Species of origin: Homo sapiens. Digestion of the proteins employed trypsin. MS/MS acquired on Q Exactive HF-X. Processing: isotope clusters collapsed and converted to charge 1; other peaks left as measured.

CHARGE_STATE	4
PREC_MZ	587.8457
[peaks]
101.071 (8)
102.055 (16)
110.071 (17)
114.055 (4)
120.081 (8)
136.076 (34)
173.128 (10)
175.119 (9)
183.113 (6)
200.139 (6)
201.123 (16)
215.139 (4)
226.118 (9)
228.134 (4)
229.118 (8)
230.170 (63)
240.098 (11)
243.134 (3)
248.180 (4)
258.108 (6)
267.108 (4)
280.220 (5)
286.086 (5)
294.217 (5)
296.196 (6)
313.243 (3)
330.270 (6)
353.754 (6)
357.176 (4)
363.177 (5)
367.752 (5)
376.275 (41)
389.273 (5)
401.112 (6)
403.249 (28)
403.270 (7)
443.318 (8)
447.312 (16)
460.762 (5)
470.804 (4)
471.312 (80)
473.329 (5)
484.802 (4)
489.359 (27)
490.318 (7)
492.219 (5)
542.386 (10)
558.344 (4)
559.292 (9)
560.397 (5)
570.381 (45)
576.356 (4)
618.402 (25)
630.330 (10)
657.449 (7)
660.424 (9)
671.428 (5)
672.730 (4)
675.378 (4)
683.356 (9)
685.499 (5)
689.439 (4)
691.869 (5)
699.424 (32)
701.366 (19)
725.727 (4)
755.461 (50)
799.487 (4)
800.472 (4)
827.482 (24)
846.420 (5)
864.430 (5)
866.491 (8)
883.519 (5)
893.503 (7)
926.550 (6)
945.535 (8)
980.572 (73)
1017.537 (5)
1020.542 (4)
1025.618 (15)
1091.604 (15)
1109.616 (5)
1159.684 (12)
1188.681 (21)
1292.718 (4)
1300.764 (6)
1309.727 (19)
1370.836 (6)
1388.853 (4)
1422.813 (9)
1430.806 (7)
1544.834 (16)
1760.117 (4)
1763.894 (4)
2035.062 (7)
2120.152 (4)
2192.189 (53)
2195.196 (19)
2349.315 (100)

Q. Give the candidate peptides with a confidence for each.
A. [Acetyl]-AK[TMT6plex]VEQVLSLEPQHELK[TMT6plex] (prob. 99%)

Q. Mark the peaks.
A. 471.31: b2; 980.57: y6; 230.17: tag ion; 755.46: y4; 570.38: b3; 376.28: y1; 699.42: b4; 489.36: y2; 618.40: y3; 827.48: b5; 1309.73: y9; 110.07: imm. H; 102.06: imm. E; 1091.60: y7-H2O; 542.39: a3; 1422.81: y10; 101.07: imm. Q; 443.32: a2; 866.49: y5-NH3; 926.55: b6; 671.43: a4; 492.22: internal EPQH; 363.18: internal PQH; 1109.62: y7; 883.52: y5; 114.06: b1; 357.18: internal VEQ; 799.49: a5

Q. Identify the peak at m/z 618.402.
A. m/z 618.402 represents y3, namely the last 3 residues (ELK), charge 1+.

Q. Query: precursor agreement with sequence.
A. We calculate m/z 587.8452, so the error is +0.9 ppm.

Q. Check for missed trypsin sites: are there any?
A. The peptide has 1, after K2.